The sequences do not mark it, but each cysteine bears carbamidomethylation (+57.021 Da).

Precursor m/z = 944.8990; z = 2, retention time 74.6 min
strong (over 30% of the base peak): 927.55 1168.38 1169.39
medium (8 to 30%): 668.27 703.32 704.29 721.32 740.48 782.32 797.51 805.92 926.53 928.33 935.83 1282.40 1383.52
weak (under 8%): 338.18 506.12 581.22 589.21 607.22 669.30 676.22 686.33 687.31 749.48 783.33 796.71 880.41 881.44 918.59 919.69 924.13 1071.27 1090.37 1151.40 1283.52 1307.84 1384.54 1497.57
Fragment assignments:
338.18,y2+
581.22,y4+
668.27,y5+
782.32,y6+
1071.27,y8+
1168.38,y9+
1282.40,y10+
1383.52,y11+
1497.57,y12+
749.48,y12++
805.92,y13++
506.12,b4+
607.22,b5+
721.32,b6+
1151.40,y9-NH3+
740.48,y12-H2O++
589.21,b5-H2O+
703.32,b6-H2O+
704.29,b6-NH3+
1090.37,b9-NH3+
935.83,precursor-H2O++
669.30,y5+ isotope
783.33,y6+ isotope
1169.39,y9+ isotope
1283.52,y10+ isotope
1384.54,y11+ isotope
Potential peptides:
#1 MFLNTNPECNSNEYR: 0.99
Chemical formula: C78H117N23O28S2 | Backbone bonds with an ion: 10 of 14 | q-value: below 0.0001 | From protein: VWFA domain-containing protein (A0A8W8JZU7) | Position in protein: 800-814 | Protein's organism: Magallana gigas | Neutral mass: 1887.783 Da | Stretches of unproven order: M1-F2, E8-C9, N12-E13, Y14-R15

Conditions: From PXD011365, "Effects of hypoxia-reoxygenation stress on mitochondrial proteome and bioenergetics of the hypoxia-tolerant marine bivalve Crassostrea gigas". Organism of origin: Magallana gigas. Experimental condition: material: gill mitochondria; extract: phosphoprotein-enriched mitochondrial proteins. Digest: trypsin. Peptide fragmentation: CID. Fragment tolerance: 0.5 m/z.